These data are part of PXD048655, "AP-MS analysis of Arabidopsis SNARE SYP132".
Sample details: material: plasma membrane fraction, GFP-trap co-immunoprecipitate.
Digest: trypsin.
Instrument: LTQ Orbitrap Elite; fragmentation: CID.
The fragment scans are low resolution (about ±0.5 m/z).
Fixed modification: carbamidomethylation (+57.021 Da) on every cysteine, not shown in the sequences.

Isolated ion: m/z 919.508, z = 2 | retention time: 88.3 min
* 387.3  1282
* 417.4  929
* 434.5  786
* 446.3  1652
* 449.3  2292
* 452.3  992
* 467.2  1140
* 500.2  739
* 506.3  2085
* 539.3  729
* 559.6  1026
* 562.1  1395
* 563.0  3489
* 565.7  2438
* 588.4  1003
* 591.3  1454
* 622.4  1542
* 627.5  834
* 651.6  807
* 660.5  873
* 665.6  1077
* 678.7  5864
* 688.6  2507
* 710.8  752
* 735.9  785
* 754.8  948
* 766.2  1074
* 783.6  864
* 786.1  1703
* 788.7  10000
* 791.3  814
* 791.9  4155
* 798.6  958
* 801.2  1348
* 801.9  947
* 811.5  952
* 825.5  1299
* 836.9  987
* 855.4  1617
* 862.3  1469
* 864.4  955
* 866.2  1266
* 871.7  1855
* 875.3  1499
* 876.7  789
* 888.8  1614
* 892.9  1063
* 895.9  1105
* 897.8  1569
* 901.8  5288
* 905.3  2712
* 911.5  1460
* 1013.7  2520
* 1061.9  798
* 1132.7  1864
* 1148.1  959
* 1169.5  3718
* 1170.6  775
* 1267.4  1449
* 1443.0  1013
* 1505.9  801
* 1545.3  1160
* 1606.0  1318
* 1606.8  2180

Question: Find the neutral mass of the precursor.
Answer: By the relation M = (m/z − 1.00728) × 2, M is 1837.001 Da.

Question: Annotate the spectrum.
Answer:
mz,ion
678.7,y13-H2O++
1169.5,y11+
1013.7,y9+
688.6,y6+
1606.8,b15+
1132.7,b11-H2O+
446.3,y4+
825.5,b8+
559.6,y5+
783.6,y7-H2O+
1505.9,b14+
1170.6,y11+ 13C

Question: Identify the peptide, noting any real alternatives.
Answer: SDVYGFGVVLLELLTGR, 90% or GDVYSFGVVLLELLTGR, 5%

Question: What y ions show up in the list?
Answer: y4, y5, y6, y9 and y11.

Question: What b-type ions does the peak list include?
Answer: b8, b14 and b15.

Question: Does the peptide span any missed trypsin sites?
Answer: It has none.

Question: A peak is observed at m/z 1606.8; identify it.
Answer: Peak m/z 1606.8 -> b15+: the first 15 residues (SDVYGFGVVLLELLT), charge 1+.